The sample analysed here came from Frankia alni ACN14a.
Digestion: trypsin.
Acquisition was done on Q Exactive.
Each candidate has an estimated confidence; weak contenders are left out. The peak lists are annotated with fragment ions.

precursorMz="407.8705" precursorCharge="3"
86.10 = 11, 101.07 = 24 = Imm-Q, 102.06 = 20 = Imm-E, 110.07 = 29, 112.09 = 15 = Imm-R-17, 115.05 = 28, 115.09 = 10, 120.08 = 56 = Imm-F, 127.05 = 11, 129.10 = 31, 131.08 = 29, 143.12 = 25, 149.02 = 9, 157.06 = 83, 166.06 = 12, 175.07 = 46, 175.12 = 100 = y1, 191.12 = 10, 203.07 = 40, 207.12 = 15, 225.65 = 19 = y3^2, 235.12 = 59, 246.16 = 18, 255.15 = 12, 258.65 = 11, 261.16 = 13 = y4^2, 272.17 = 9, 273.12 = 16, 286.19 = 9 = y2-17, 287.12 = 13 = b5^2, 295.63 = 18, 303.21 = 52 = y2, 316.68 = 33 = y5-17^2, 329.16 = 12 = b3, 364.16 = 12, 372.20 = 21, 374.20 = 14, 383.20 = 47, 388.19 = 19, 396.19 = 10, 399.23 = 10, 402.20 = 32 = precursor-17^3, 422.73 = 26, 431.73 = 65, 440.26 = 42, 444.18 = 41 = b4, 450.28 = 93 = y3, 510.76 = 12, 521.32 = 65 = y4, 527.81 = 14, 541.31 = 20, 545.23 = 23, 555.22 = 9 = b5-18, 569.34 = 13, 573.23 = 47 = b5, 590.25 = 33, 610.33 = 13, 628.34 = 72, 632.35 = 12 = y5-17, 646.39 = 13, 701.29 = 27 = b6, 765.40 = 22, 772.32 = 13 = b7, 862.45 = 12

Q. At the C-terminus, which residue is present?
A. R, arginine.

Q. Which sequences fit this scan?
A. GDRDEQAFKR
P(correct): 99%
Another precursor seems to contribute: SDSAPHSTPAPR, charge 3, m/z 408.20; its peaks: 203.07 (b2); 272.17 (y2); 440.26 (y4); 541.31 (y5); 628.34 (y6); 765.40 (y7); 862.45 (y8)